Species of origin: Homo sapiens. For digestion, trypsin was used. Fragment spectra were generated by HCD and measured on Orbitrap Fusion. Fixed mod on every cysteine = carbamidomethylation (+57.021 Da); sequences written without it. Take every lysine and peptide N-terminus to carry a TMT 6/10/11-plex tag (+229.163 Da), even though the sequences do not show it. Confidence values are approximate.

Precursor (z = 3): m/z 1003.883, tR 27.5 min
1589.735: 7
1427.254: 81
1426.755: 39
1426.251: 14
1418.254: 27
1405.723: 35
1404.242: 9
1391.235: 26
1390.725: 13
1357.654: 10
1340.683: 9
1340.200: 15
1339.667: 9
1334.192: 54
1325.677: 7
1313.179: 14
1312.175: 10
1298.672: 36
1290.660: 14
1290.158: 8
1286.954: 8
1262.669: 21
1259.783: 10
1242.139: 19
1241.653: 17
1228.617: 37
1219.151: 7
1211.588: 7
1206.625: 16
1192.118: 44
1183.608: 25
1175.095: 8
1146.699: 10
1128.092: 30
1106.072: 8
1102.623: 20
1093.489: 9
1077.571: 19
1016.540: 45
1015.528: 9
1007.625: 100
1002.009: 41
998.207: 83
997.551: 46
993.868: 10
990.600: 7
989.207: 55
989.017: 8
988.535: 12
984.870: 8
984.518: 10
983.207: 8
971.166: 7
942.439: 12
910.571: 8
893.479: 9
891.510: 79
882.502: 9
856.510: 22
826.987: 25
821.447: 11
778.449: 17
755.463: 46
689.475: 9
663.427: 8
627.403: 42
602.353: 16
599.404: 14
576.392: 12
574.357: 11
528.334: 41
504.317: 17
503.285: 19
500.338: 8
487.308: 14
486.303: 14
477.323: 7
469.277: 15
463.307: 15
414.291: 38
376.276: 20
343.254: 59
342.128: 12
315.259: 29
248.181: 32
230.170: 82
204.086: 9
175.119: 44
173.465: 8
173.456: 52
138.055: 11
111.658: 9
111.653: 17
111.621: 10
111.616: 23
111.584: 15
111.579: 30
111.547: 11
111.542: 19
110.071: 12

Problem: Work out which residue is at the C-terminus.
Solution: That is arginine (R).

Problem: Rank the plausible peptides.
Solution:
* IANVQTCPDESTSTLRPPTILPTLR, probability 99%

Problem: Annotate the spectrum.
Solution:
y1 175.12
cleaved tag 230.17
a1 315.26
PDE internal 342.13
b1 343.25
b2 414.29
y4-NH3 469.28
y4 486.30
a3 500.34
y9^2 504.32
b3 528.33
a4 599.40
b4 627.40
b5 755.46
y15^2 826.99
b6 856.51
y16-H2O^2 882.50
y16^2 891.51
y8 910.57
y18-H2O^2 988.54
y9-NH3 990.60
y18^2 997.55
p-NH3^3 998.21
b16^2 1002.01
y9 1007.63
b7 1016.54
y19^2 1077.57
y20^2 1128.09
y10-NH3 1146.70
y21-NH3^2 1183.61
y21^2 1192.12
b9-NH3 1211.59
b9 1228.62
y22^2 1241.65
y11-NH3 1259.78
b21^2 1262.67
y23-NH3^2 1290.16
y23-NH3^2+i 1290.66
y23^2 1298.67
y24-NH3^2 1325.68
y24^2 1334.19
b10 1357.65
b24^2 1418.25

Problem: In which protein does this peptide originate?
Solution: Tektin-5 (TEKT5, Q96M29), residues 58 to 82.

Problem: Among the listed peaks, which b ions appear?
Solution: b1, b2, b3, b4, b5, b6, b7, b9, b10, b16, b21 and b24.